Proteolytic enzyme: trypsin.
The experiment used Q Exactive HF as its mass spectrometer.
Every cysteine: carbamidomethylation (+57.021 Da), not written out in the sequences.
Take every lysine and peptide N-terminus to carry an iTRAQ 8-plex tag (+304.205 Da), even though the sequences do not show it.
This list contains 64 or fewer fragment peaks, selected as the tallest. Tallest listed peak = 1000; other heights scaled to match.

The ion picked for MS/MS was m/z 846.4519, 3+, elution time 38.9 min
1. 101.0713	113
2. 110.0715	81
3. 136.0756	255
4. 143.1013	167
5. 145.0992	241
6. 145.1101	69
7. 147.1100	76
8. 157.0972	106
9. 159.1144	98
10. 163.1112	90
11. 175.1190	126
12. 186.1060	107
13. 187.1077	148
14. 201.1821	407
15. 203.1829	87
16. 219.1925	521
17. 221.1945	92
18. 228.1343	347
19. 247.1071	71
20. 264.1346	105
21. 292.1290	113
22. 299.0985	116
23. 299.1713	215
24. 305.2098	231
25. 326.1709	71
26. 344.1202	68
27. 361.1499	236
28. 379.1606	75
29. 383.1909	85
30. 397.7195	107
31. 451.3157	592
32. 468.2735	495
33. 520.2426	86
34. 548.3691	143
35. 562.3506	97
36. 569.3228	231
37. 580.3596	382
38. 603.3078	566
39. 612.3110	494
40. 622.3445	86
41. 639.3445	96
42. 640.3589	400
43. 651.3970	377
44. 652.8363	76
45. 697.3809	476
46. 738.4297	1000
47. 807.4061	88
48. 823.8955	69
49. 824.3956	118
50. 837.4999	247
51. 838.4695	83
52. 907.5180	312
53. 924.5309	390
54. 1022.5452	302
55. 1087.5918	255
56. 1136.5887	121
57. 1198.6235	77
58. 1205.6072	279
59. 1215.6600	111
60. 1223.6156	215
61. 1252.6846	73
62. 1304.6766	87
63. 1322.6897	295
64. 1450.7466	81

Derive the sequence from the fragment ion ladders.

The neutral mass is 2536.334 Da for the 3+ precursor at m/z 846.4519.

Beginning at water plus a proton (19.018), read the y ions from the C-terminus:
y1 451.3157: +432.2979 = K(+304.21)
y2 580.3596: +129.0439 = E
y3 651.3970: +71.0374 = A
y4 738.4297: +87.0327 = S
y5 837.4999: +99.0702 = V
y6 924.5309: +87.0310 = S
y7 1087.5918: +163.0609 = Y
y8 1215.6600: +128.0682 = Q
The whole peptide (MH+) lies 1321.68 above the last y ion, matching an unassigned stretch

b ladder, starting at 1.007 for a proton, read from the N-terminus:
b1 468.2735: +467.2662 = Y with the terminal +304.21
b2 569.3228: +101.0493 = T
b3 640.3589: +71.0361 = A
b4 697.3809: +57.0220 = G
b6 907.5180: +210.1371 = possibly L/I + P
b7 1022.5452: +115.0272 = D
b8 1136.5887: +114.0435 = N
b9 1223.6156: +87.0269 = S
b10 1322.6897: +99.0741 = V
b11 1450.7466: +128.0569 = Q

These singly charged ions give only part of the sequence: YTAG[210.1371 Da]DNSVQYSVSAEK.

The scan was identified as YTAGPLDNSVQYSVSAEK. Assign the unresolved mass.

Gap 210.1371 -> PL (210.137)
Peptide mass: 2536.327 Da (calculated).

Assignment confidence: near certain, 99%
Annotated peaks: 451.3157 (y1 +K), 580.3596 (y2 +E), 651.3970 (y3 +A), 738.4297 (y4 +S), 837.4999 (y5 +V), 924.5309 (y6 +S), 1087.5918 (y7 +Y), 1215.6600 (y8 +Q), 468.2735 (b1 +Y), 569.3228 (b2 +T), 640.3589 (b3 +A), 697.3809 (b4 +G), 907.5180 (b6 +PL), 1022.5452 (b7 +D), 1136.5887 (b8 +N), 1223.6156 (b9 +S), 1322.6897 (b10 +V), 1450.7466 (b11 +Q), 562.3506 (y2-H2O), 1198.6235 (y8-NH3), 807.4061 (y12-NH3^2), 622.3445 (b3-H2O), 1205.6072 (b9-H2O), 1304.6766 (b10-H2O), 159.1144 (int SV-CO), 187.1077 (int SV), 228.1343 (int VQ), 264.1346 (int QY-CO), 292.1290 (int QY), 326.1709 (int PLD), 361.1499 (int QYS-H2O), 379.1606 (int QYS), 383.1909 (int GPLD), 101.0713 (immonium Q), 136.0756 (immonium Y), 305.2098 (whole tag)